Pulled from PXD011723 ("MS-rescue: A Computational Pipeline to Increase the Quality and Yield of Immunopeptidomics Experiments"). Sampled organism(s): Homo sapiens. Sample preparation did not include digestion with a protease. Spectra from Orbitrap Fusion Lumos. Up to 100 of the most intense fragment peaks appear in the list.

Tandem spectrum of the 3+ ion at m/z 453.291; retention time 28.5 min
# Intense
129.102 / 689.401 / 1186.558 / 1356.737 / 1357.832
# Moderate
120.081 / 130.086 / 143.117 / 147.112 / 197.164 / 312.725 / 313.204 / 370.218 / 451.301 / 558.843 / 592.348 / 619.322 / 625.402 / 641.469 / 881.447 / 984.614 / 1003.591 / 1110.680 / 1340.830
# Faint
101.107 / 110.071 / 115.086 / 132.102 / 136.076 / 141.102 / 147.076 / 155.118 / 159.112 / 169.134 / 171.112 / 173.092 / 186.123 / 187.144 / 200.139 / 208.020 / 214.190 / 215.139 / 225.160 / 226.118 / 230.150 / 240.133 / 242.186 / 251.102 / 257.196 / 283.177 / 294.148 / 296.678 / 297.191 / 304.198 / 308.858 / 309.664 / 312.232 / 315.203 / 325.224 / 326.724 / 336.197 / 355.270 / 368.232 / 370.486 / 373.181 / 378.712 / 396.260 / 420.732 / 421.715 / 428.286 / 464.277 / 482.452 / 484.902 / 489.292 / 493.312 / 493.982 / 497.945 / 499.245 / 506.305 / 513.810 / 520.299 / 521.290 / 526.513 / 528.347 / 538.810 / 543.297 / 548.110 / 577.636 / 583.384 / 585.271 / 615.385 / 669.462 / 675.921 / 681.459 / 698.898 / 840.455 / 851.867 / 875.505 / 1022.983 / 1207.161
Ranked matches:
  KIIKSVPGKLM(+15.99)K (confidence 0.99)
Molecular formula: C62H116N16O15S; Monoisotopic mass: 1356.8527 Da; Explained intensity: 40%; Bond coverage: 8 of 11; Protein: Sorting nexin-14 (SNX14, Q9Y5W7); Location: 704-715; Taxon: Homo sapiens; Residues whose order the peaks leave open: S5-V6, G8-L10
Fragment matches: 147.112 y1, 294.148 y2, 592.348 y5, 296.678 y5²⁺, 689.401 y6, 875.505 y8, 1003.591 y9, 558.843 y10²⁺, 615.385 y11²⁺, 242.186 b2, 355.270 b3, 669.462 b6, 129.102 y1-H2O, 130.086 y1-NH3, 230.150 y2-CH4SO, 528.347 y5-CH4SO, 625.402 y6-CH4SO, 583.384 y11-CH4SO²⁺, 225.160 b2-NH3, 169.134 b3-H2O²⁺, 326.724 b6-NH3²⁺, 101.107 a1, 214.190 a2, 641.469 a6, 283.177 internal PGK, 297.191 internal KSV-H2O, 315.203 internal KSV, 396.260 internal PGKL, 428.286 internal IKSV, 543.297 internal PGKLM(+15.99)